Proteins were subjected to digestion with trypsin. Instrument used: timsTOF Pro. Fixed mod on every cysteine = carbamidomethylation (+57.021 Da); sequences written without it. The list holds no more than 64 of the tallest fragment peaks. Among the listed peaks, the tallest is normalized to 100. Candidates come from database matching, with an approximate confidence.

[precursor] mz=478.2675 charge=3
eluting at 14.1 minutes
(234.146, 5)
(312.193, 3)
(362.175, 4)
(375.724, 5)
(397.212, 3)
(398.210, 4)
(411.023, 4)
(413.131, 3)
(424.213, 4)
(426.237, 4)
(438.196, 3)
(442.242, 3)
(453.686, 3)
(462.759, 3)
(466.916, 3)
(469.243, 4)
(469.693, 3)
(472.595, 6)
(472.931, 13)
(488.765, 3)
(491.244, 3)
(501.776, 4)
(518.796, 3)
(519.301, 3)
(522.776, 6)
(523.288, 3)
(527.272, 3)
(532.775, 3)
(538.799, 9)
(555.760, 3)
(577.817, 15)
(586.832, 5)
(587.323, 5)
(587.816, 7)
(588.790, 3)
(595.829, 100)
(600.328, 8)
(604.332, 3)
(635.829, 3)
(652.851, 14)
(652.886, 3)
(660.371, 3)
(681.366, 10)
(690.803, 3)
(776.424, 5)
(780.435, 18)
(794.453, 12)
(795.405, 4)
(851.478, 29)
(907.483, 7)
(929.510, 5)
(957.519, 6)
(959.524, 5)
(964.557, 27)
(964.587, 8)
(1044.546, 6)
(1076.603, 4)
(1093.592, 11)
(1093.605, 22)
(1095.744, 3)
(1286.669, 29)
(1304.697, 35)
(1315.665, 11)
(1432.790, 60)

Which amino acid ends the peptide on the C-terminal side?
That is lysine (K).

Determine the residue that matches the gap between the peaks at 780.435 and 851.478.
They sit 71.043 apart, and that matches alanine (A) (residue mass 71.037).

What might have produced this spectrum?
{"KNPELANRIYSK": "99%"}

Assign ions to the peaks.
234.146 y2 | 397.212 y3 | 780.435 y6 | 851.478 y7 | 426.237 y7++ | 964.557 y8 | 1093.605 y9 | 595.829 y10++ | 1304.697 y11 | 652.851 y11++ | 469.243 b4 | 518.796 b9++ | 600.328 b10++ | 1286.669 b11 | 538.799 y9-NH3++ | 586.832 y10-H2O++ | 587.323 y10-NH3++ | 472.595 precursor-NH3+++ | 1432.790 precursor | 681.366 internal-PELANR | 519.301 b9++ isotope

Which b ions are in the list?
b4, b9, b10 and b11.

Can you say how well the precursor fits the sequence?
The theoretical value, m/z 478.2684, yields a relative error of -1.9 ppm.

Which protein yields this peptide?
Serotransferrin (tfa, A0A8C7V6K1, Oncorhynchus mykiss), residues 263 to 274 (other genes whose proteins hold it: 2).